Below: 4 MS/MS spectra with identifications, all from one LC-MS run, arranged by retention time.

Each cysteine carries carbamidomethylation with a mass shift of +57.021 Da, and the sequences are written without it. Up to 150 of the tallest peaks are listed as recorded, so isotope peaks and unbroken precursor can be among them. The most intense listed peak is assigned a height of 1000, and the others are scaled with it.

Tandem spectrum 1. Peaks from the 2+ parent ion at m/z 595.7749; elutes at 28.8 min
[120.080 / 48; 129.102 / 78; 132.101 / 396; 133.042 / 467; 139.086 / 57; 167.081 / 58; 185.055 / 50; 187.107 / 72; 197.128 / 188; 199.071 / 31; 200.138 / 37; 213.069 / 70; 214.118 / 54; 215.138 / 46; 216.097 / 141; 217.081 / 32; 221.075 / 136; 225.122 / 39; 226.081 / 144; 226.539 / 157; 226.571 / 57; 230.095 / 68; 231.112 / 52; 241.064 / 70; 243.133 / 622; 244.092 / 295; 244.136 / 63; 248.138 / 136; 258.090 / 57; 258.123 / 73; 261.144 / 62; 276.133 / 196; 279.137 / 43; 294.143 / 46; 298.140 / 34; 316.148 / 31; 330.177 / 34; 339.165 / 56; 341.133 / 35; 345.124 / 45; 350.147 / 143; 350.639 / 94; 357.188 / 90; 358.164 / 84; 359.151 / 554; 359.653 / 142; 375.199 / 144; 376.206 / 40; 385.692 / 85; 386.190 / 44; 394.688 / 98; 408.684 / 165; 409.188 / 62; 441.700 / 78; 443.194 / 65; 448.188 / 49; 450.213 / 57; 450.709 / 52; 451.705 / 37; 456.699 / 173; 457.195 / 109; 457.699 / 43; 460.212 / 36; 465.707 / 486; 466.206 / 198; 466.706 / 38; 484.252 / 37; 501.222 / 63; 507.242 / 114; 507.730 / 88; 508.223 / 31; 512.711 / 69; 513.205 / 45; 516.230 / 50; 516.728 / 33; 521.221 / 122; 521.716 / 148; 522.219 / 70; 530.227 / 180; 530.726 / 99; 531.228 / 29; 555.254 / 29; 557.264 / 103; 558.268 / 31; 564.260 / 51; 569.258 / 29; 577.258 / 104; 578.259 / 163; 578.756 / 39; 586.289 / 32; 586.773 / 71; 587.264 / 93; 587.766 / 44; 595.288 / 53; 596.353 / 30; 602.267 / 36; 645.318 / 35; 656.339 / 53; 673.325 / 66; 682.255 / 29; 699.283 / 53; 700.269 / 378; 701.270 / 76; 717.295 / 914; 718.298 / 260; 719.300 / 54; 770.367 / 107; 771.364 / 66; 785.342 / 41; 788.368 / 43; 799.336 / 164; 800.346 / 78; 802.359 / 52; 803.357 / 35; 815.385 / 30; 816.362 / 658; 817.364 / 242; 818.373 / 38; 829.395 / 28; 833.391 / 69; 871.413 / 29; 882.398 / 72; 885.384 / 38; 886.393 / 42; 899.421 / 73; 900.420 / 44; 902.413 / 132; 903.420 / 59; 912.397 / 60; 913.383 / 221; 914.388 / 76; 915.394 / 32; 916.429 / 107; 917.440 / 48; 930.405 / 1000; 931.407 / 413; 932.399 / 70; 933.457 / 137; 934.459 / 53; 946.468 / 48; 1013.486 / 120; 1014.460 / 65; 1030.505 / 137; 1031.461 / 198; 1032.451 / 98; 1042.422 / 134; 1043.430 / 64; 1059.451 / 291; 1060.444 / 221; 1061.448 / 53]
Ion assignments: 132.101 y1 | 261.144 y2 | 933.457 y8 | 1030.505 y9 | 258.090 b2 | 345.124 b3 | 501.222 b4 | 602.267 b5 | 717.295 b6 | 359.151 b6++ | 816.362 b7 | 408.684 b7++ | 930.405 b8 | 465.707 b8++ | 1059.451 b9 | 530.227 b9++ | 243.133 y2-H2O | 358.164 y3-NH3 | 829.395 y7-NH3 | 916.429 y8-NH3 | 1013.486 y9-NH3 | 507.242 y9-NH3++ | 699.283 b6-H2O | 700.269 b6-NH3 | 350.147 b6-H2O++ | 350.639 b6-NH3++ | 799.336 b7-NH3 | 912.397 b8-H2O | 913.383 b8-NH3 | 456.699 b8-H2O++ | 1042.422 b9-NH3 | 521.221 b9-H2O++ | 521.716 b9-NH3++ | 133.042 a1 | 230.095 a2 | 788.368 a7 | 902.413 a8 | 586.773 precursor-H2O++ | 587.264 precursor-NH3++ | 199.071 TD-H2O internal | 214.118 VN internal | 216.097 NE-CO internal | 217.081 TD internal | 226.081 NE-H2O internal | 244.092 NE internal | 298.140 TDV-H2O internal | 316.148 TDV internal | 460.212 SRTD internal | 557.264 PSRTD internal | 244.136 y2-H2O M+1 | 359.653 b6++ M+1 | 409.188 b7++ M+1 | 466.206 b8++ M+1 | 466.706 b8++ M+2 | 522.219 b9-NH3++ M+1 | 530.726 b9++ M+1 | 531.228 b9++ M+2 | 558.268 PSRTD internal M+1 | 587.766 precursor-NH3++ M+1 | 701.270 b6-NH3 M+1 | 718.298 b6 M+1 | 719.300 b6 M+2 | 800.346 b7-NH3 M+1 | 817.364 b7 M+1 | 818.373 b7 M+2 | 903.420 a8 M+1 | 914.388 b8-NH3 M+1 | 915.394 b8-NH3 M+2 | 917.440 y8-NH3 M+1 | 931.407 b8 M+1 | 934.459 y8 M+1 | 1043.430 b9-NH3 M+1
Sequence: CPSRTDVNEL, 99%
Mods: only the fixed ones; Chemical formula: C47H79N15O19S; Calculated mass: 1189.5397 Da; Share of listed intensity explained: 69%; Protein match: Maltose-binding periplasmic protein (Ferpe_0984, H9UC51); Protein positions: 321-330; Cleavage: one end was not made by the enzyme

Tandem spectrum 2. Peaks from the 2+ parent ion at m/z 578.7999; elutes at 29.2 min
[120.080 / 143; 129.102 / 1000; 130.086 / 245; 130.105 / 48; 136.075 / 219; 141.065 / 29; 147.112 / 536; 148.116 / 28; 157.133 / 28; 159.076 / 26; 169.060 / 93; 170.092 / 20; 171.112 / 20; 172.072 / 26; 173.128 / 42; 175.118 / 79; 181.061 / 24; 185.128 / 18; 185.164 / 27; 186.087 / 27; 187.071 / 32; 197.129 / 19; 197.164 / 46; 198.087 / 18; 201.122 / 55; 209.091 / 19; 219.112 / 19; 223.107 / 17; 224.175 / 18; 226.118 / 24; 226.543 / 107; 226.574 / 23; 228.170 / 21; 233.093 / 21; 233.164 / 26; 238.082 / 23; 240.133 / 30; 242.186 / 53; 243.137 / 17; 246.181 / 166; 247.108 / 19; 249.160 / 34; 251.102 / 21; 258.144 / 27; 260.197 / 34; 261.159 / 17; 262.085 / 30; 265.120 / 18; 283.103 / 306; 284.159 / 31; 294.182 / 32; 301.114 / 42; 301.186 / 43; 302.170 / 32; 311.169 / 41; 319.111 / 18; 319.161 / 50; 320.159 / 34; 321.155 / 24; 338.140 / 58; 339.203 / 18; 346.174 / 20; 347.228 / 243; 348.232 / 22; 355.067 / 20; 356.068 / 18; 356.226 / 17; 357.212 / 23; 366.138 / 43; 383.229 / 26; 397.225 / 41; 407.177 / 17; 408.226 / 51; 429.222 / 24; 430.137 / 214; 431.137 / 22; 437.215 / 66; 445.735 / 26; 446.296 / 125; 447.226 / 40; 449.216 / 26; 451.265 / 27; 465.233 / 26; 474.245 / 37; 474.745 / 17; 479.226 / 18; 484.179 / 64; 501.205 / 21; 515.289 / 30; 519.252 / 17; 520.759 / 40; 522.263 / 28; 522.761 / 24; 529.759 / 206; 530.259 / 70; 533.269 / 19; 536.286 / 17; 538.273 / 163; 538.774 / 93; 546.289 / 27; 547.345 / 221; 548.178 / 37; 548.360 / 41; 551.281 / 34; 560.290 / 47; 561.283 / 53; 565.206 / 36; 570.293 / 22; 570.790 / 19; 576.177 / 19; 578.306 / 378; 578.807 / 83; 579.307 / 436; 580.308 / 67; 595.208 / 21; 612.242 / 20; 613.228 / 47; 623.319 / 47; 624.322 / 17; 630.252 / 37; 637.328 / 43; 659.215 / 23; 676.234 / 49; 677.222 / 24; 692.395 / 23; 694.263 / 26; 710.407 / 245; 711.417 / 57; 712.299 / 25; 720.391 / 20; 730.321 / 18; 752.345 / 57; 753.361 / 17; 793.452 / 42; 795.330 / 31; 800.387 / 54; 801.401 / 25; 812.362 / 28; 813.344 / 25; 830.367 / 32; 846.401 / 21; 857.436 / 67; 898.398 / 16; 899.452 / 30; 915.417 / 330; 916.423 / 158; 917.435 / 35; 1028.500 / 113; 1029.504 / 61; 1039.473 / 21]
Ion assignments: 147.112 y1 | 294.182 y2 | 408.226 y3 | 536.286 y4 | 637.328 y5 | 800.387 y6 | 915.417 y7 | 1028.500 y8 | 242.186 b2 | 357.212 b3 | 129.102 y1-H2O | 130.086 y1-NH3 | 519.252 y4-NH3 | 898.398 y7-NH3 | 224.175 b2-H2O | 339.203 b3-H2O | 846.401 b7-NH3 | 570.293 precursor-NH3++ | 120.080 F immonium | 136.075 Y immonium | 130.105 y1-H2O M+1 | 148.116 y1 M+1 | 570.790 precursor-NH3++ M+1 | 916.423 y7 M+1 | 1029.504 y8 M+1
Sequence: KLDYTQNFK, 90%
Mods: none; Chemical formula: C53H81N13O16; Calculated mass: 1155.5924 Da; Share of listed intensity explained: 34%; Protein match: ABC-type dipeptide/oligopeptide/nickel transport system, permease component (Ferpe_1839, H9UEE7); Protein positions: 116-124; Cleavage: one end was not made by the enzyme

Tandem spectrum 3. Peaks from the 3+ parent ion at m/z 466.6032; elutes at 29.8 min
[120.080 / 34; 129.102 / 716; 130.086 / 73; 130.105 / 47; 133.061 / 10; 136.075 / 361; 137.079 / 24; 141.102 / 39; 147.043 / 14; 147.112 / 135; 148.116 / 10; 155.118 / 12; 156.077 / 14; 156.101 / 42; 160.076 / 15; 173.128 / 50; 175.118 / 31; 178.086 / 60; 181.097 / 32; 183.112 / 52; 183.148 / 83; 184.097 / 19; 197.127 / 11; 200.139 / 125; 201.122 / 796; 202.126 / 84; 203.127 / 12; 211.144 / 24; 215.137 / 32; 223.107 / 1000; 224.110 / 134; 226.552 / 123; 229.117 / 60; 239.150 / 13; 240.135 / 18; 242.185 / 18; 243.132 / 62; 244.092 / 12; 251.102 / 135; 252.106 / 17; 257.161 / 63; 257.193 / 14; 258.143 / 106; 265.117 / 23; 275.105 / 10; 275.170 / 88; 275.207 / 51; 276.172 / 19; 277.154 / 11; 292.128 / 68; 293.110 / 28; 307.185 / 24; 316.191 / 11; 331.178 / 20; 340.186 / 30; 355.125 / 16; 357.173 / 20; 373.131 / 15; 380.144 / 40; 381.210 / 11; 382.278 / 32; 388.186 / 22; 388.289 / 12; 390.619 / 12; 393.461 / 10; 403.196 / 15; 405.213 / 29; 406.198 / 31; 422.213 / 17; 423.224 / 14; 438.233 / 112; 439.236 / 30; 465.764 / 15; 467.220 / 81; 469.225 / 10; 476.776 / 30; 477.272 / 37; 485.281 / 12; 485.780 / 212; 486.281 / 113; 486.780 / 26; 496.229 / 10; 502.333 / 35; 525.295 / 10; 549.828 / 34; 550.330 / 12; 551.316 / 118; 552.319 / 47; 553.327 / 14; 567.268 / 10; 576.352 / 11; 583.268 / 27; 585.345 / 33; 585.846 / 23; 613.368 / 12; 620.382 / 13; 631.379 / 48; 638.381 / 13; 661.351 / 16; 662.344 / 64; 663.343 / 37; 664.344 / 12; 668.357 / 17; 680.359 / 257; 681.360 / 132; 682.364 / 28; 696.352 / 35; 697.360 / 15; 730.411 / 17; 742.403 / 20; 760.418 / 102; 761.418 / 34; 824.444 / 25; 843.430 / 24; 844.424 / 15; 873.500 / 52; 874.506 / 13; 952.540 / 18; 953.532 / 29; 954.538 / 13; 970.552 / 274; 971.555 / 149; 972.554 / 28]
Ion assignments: 147.112 y1 | 275.207 y2 | 388.289 y3 | 502.333 y4 | 631.379 y5 | 316.191 y5++ | 760.418 y6 | 873.500 y7 | 970.552 y8 | 485.780 y8++ | 549.828 y9++ | 585.345 y10++ | 229.117 b2 | 525.295 b5 | 638.381 b6 | 129.102 y1-H2O | 130.086 y1-NH3 | 613.368 y5-H2O | 307.185 y5-H2O++ | 742.403 y6-H2O | 952.540 y8-H2O | 953.532 y8-NH3 | 476.776 y8-H2O++ | 477.272 y8-NH3++ | 620.382 b6-H2O | 201.122 a2 | 340.186 PIE internal | 355.125 EEN-H2O internal | 357.173 ENI internal | 373.131 EEN internal | 469.225 PIEE internal | 583.268 PIEEN internal | 696.352 PIEENI internal | 130.105 y1-H2O M+1 | 148.116 y1 M+1 | 202.126 a2 M+1 | 203.127 a2 M+2 | 486.281 y8++ M+1 | 486.780 y8++ M+2 | 550.330 y9++ M+1 | 585.846 y10++ M+1 | 697.360 PIEENI internal M+1 | 761.418 y6 M+1 | 874.506 y7 M+1 | 954.538 y8-NH3 M+1 | 971.555 y8 M+1 | 972.554 y8 M+2
Sequence: DIAKPIEENIKK, 99%
Mods: none; Chemical formula: C62H108N16O20; Calculated mass: 1396.7926 Da; Share of listed intensity explained: 45%; Protein match: Phosphomannomutase (Ferpe_1295, H9UCY0); Protein positions: 169-180; Cleavage: one end was not made by the enzyme

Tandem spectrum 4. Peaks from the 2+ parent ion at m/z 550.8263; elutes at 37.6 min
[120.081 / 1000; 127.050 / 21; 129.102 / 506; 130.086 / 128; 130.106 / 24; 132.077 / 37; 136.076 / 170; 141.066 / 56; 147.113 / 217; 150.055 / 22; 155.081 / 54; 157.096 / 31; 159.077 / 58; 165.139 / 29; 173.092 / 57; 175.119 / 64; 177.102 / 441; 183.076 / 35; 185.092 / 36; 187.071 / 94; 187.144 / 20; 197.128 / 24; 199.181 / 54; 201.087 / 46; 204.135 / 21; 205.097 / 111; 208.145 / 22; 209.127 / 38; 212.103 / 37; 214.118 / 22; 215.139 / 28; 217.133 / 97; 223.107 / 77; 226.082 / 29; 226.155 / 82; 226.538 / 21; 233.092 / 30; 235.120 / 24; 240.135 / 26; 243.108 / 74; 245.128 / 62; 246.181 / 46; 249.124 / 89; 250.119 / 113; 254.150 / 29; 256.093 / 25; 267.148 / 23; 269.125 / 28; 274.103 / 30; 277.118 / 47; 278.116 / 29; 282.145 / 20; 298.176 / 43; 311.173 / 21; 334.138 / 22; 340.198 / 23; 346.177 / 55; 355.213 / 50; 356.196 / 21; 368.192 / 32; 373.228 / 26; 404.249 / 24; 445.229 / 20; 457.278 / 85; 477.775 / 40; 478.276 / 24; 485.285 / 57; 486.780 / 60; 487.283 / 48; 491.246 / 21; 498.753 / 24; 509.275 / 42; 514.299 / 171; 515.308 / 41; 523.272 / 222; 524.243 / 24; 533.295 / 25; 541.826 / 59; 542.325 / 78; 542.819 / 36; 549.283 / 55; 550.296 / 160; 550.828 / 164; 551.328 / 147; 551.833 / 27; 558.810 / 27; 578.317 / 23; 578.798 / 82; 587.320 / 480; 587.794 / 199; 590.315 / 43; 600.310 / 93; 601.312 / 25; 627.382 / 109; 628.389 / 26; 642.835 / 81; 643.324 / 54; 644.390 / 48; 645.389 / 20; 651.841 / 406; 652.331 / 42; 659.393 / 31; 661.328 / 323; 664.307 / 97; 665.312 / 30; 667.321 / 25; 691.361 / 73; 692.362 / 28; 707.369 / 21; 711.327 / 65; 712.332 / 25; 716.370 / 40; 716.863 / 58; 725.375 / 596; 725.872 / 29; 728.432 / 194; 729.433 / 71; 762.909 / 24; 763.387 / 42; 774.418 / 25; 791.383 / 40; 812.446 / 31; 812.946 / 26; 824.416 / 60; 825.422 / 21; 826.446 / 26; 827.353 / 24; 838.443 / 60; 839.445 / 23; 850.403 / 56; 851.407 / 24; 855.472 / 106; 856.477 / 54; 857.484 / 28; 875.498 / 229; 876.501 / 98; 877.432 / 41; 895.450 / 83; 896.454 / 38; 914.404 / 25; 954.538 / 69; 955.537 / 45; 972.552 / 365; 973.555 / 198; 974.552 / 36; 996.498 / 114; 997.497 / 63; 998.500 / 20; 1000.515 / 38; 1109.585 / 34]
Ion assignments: 147.113 y1 | 246.181 y2 | 457.278 y4 | 514.299 y5 | 627.382 y6 | 728.432 y7 | 875.498 y8 | 972.552 y9 | 486.780 y9++ | 226.155 b2 | 373.228 b3 | 855.472 b8 | 954.538 b9 | 477.775 b9++ | 129.102 y1-H2O | 130.086 y1-NH3 | 208.145 b2-H2O | 209.127 b2-NH3 | 355.213 b3-H2O | 356.196 b3-NH3 | 838.443 b8-NH3 | 541.826 precursor-H2O++ | 550.828 precursor++ | 269.125 GPN internal | 311.173 PNV internal | 346.177 PFT internal | 368.192 GPNV internal | 120.081 F immonium | 130.106 y1-H2O M+1 | 478.276 b9++ M+1 | 487.283 y9++ M+1 | 542.325 precursor-H2O++ M+1 | 551.328 precursor++ M+1 | 551.833 precursor++ M+2 | 628.389 y6 M+1 | 729.433 y7 M+1 | 839.445 b8-NH3 M+1 | 856.477 b8 M+1 | 857.484 b8 M+2 | 876.501 y8 M+1 | 955.537 b9 M+1 | 973.555 y9 M+1 | 974.552 y9 M+2
Sequence: KPFTLGPNVK, 99%
Mods: none; Chemical formula: C52H85N13O13; Calculated mass: 1099.6390 Da; Share of listed intensity explained: 41%; Protein match: Uncharacterized protein (Ferpe_1924, H9UEN0); Protein positions: 22-31; Cleavage: one end was not made by the enzyme

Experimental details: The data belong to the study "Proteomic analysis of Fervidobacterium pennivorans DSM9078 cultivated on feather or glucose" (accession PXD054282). The sample analysed here came from Fervidobacterium pennivorans DSM 9078. Conditions of this sample: strain: DSM 9078; genome: CP003260. Peptides were generated by digestion with trypsin. Acquired on Orbitrap Exploris 480.